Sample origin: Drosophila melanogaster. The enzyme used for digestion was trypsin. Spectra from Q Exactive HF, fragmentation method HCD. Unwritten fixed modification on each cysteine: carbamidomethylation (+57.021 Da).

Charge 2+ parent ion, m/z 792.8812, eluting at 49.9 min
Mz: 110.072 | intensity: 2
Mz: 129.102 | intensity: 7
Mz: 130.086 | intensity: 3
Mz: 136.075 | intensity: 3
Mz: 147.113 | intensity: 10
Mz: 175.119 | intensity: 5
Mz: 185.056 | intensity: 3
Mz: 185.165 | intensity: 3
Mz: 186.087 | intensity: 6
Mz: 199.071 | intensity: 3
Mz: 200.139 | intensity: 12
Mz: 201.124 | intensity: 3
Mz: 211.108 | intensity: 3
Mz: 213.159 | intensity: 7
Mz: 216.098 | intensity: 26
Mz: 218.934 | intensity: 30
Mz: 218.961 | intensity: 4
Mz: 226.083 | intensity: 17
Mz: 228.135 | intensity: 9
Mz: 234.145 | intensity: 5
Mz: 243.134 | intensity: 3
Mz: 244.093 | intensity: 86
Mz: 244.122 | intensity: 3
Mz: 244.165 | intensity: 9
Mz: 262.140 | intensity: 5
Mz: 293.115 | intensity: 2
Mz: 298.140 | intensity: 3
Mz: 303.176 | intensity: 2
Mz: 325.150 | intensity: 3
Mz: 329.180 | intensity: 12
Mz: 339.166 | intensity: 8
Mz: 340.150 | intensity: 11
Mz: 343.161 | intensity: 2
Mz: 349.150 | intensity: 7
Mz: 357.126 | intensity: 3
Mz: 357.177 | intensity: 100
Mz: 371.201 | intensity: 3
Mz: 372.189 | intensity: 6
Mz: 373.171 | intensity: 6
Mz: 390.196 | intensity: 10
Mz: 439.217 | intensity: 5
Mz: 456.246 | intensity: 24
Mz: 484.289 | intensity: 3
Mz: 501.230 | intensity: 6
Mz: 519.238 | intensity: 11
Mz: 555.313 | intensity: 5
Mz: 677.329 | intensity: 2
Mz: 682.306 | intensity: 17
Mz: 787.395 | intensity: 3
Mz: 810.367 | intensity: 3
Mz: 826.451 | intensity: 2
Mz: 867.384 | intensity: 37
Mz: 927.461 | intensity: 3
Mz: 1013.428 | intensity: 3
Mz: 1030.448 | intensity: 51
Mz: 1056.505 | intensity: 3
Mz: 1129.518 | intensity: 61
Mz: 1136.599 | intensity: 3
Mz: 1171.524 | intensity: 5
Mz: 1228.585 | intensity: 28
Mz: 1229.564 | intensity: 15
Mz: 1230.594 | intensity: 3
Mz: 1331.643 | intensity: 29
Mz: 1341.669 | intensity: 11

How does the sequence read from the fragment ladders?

At charge 2+, a precursor m/z of 792.8812 gives a neutral mass of 1583.748 Da.

The y series goes from the C-terminus, and its starting value is water plus a proton (19.018):
y1 147.113: +128.095 = K
y2 262.140: +115.027 = D
y3 390.196: +128.056 = Q
y4 519.238: +129.042 = E
y5 682.306: +163.068 = Y
y6 810.367: +128.061 = Q
y7 867.384: +57.017 = G
y8 1030.448: +163.064 = Y
y9 1129.518: +99.070 = V
y10 1228.585: +99.067 = V
y11 1341.669: +113.084 = L/I
How far from the last y ion to MH+? 243.09 = possibly D + Q, or E + N, or G + W (order not shown)

Reading the b ions from the N-terminus, with a proton (1.007) as the start:
b2 244.093: +243.086 = possibly D + Q, or E + N, or G + W (order not shown)
b3 357.177: +113.084 = L/I
b4 456.246: +99.069 = V
b5 555.313: +99.067 = V

From these steps alone: (243.086 Da)LVVYGQYEQDK. L = Leu or Ile.

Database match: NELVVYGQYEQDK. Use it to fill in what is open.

Gap 243.086 -> NE (243.086)
The whole peptide comes to 1583.747 Da, against 1583.748 measured.

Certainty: 99%
Marked peaks:
147.113 → y_1
262.140 → y_2
390.196 → y_3
519.238 → y_4
682.306 → y_5
810.367 → y_6
867.384 → y_7
1030.448 → y_8
1129.518 → y_9
1228.585 → y_10
1341.669 → y_11
244.093 → b_2
357.177 → b_3
456.246 → b_4
555.313 → b_5
129.102 → y_1-H2O
130.086 → y_1-NH3
372.189 → y_3-H2O
373.171 → y_3-NH3
501.230 → y_4-H2O
1013.428 → y_8-NH3
226.083 → b_2-H2O
339.166 → b_3-H2O
340.150 → b_3-NH3
439.217 → b_4-NH3
216.098 → a_2
329.180 → a_3
185.165 → int(LV-CO)
186.087 → int(GQ)
213.159 → int(LV)
243.134 → int(EL)
293.115 → int(YE)
349.150 → int(YGQ)
136.075 → immonium Y